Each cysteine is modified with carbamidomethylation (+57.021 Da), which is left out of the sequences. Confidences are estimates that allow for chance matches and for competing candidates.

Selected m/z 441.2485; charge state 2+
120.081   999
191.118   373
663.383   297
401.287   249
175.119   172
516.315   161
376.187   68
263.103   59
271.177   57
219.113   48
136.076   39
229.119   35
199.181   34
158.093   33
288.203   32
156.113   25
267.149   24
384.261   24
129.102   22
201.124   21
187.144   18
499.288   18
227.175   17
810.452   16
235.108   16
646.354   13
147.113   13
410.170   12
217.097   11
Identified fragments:
y1: 175.119
y2: 288.203
y3: 401.287
y4: 516.315
y5: 663.383
y6: 810.452
b2: 219.113
y1-NH3: 158.093
y2-NH3: 271.177
y3-NH3: 384.261
y4-NH3: 499.288
y5-NH3: 646.354
a2: 191.118
internal LI-CO: 199.181
internal DL-CO: 201.124
internal LI: 227.175
internal DL: 229.119
internal FD-CO: 235.108
internal FD: 263.103
internal FDL: 376.187
internal FFD: 410.170
immonium F: 120.081
Peptide call: AFFDLIR, probability 99%
Molecular formula: C43H64N10O10
Precursor error: +2.0 ppm
Backbone bonds with an ion: 6 of 6
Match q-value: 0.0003
Source protein: Uncharacterized protein (TDE_2376, Q73K46)
Position in protein: 172-178
Taxon: Treponema denticola
Order not fixed by the main ion series: none

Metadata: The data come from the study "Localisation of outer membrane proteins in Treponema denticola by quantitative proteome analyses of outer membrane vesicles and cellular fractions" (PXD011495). This sample is of Treponema denticola ATCC 35405 origin. The sample: strain: ATCC 35405. Enzyme used for proteolysis: trypsin. The instrument in this experiment was Q Exactive; ions were fragmented by HCD.